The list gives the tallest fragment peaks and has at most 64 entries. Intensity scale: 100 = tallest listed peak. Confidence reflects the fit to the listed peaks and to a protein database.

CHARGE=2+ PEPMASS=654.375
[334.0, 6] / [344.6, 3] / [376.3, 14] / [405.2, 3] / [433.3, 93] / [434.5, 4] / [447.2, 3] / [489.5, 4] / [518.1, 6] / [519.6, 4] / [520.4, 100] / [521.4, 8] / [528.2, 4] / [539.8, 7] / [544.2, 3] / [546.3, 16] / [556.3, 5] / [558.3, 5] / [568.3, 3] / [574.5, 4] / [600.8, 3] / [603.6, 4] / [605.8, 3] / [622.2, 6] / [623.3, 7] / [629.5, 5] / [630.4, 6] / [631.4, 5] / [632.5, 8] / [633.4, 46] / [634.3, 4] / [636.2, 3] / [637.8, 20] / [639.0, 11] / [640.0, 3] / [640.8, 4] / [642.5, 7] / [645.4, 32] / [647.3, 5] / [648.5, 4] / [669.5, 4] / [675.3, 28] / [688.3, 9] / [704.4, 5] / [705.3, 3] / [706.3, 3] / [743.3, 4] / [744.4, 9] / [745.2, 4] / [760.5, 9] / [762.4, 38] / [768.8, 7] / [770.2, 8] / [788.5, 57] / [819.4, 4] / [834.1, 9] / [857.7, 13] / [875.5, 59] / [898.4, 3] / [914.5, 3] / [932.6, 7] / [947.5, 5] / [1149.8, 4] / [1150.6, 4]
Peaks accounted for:
- 376.3: y1
- 405.2: a4
- 433.3: y2
- 434.5: y2 M+1
- 520.4: y3
- 521.4: y3 M+1
- 528.2: b5-H2O
- 546.3: b5
- 633.4: y4
- 634.3: y4 M+1
- 645.4: prec-H2O++
- 647.3: a6
- 675.3: b6
- 744.4: y5-H2O
- 745.2: y5-H2O M+1
- 760.5: a7
- 762.4: y5
- 788.5: b7
- 875.5: y6 or b8
- 914.5: b9-H2O
- 932.6: b9
Possible identities:
#1 FGEVLEISGK[TMT6plex] (secure, 99%)
Formula: C57[13C]4H99N12[15N]O18 | Calculated mass: 1306.7336 Da | Intensity explained: 70% | Cleavages seen: 5 of 9 | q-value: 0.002 | Source protein: Phosducin-like protein 3 (PDCL3, Q9H2J4) | Residues: 91-100 | Order not shown by the fragments: F1-L5

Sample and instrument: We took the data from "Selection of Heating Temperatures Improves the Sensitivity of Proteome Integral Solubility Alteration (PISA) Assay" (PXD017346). Species sampled: Homo sapiens. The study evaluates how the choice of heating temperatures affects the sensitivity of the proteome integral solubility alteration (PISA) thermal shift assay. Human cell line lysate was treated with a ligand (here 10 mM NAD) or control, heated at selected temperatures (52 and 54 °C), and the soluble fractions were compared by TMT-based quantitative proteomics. Sample conditions: material: cell line lysate. Proteolysis was carried out with trypsin. Tandem mass spectra were obtained on Orbitrap Fusion by means of CID fragmentation. The fragment scans are low resolution (about ±0.5 m/z).